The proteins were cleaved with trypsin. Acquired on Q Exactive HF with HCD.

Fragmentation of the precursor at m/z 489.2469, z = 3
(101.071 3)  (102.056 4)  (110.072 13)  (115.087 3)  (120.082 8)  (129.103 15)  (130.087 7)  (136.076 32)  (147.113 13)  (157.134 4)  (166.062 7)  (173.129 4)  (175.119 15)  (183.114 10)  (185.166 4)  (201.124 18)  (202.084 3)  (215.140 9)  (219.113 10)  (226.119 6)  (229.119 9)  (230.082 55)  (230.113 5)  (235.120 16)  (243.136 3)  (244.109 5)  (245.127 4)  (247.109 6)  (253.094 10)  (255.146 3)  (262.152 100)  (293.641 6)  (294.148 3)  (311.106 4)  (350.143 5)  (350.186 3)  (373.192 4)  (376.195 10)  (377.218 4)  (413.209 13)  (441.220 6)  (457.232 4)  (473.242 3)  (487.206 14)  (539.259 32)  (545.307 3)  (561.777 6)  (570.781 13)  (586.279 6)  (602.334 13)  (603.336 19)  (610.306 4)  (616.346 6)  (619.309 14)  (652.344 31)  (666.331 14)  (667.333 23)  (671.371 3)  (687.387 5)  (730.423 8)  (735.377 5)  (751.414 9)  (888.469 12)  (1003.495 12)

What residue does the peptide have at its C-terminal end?
Arginine (R)

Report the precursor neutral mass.
Computed: 1464.719 Da. Method: (m/z − 1.00728) × 3.

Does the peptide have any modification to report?
Yes. Modification(s): deamidation on N5.

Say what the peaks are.
- 175.119: y1
- 376.195: y3
- 539.259: y4
- 652.344: y5
- 751.414: y6
- 888.469: y7
- 1003.495: y8
- 570.781: y9^2+
- 619.309: y10^2+
- 413.209: y10^3+
- 229.119: b2
- 561.777: y9-H2O^2+
- 610.306: y10-H2O^2+
- 201.124: a2
- 487.206: internal PHN[+0.9840]H
- 586.279: internal PHN[+0.9840]HV
- 110.072: imm. H
- 136.076: imm. Y

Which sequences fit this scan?
1. LDPHN[+0.9840]HVLYSNR - 98%